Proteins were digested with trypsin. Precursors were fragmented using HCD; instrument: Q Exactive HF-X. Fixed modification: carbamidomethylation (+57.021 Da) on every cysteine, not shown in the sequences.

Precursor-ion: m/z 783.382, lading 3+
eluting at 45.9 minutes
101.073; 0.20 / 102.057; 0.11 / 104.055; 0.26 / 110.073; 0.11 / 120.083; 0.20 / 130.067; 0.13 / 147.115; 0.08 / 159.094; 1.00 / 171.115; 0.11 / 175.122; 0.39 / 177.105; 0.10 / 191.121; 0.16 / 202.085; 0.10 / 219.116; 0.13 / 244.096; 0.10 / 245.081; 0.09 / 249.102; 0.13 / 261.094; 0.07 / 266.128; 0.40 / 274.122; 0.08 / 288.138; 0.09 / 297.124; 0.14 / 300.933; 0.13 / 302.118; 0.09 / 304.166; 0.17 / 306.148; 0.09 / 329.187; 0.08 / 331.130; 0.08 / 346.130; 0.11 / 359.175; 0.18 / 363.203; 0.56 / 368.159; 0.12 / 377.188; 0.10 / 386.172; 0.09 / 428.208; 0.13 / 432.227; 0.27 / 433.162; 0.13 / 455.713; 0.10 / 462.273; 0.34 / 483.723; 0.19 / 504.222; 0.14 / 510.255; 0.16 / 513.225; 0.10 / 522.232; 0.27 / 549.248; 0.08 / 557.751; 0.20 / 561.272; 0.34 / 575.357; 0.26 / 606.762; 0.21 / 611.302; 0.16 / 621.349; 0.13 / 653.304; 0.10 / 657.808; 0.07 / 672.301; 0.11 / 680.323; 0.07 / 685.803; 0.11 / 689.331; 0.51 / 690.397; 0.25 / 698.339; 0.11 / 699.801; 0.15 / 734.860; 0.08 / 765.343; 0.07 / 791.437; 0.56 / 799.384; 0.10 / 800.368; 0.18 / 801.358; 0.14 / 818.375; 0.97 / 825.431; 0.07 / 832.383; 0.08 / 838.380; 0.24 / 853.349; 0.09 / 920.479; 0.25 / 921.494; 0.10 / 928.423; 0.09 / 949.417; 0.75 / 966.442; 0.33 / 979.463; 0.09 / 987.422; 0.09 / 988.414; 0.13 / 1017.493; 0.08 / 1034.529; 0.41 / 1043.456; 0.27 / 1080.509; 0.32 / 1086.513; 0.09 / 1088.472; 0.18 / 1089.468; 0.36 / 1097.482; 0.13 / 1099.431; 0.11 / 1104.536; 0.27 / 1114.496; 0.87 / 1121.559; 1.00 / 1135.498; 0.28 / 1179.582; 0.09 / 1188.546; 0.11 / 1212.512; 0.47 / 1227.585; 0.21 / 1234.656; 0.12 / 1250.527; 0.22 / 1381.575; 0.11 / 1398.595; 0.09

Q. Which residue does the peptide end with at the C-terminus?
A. Arginine (R)

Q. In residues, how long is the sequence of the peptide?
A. 21 residues long.

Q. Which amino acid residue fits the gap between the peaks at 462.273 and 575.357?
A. They sit 113.084 apart, and that matches leucine or isoleucine (L/I) (residue mass 113.084).

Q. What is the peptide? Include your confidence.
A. HQPFTSTEDAISNETDIVSTR
How sure: firm

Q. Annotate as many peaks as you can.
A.
101.073  immonium Q
102.057  immonium E
110.073  immonium H
120.083  immonium F
175.122  y1
249.102  b2-NH3
266.128  b2
331.130  internal SNE
346.130  internal TED
363.203  y3
433.162  internal STED
455.713  b8-H2O 2+
462.273  y4
510.255  b4
513.225  b9-H2O 2+
522.232  b9 2+
557.751  b10 2+
575.357  y5
611.302  b5
657.808  b12 2+
680.323  b6-H2O
698.339  b6
791.437  y7
799.384  b7
920.479  y8
928.423  b8
1017.493  y9-NH3
1034.529  y9
1043.456  b9
1104.536  y10-NH3
1114.496  b10
1121.559  y10
1227.585  b11
Likely co-fragmented peptide: IGETHDGGAQMDWMEQEQER [z=3] - b2 171.115, y2 304.166, y3 432.227, y4 561.272, y5 689.331, y6 818.375, b9 838.380, y7 949.417, b10 966.442, b11 1097.482, y8 1135.498, b12 1212.512, y9 1250.527, y10 1381.575, b13 1398.595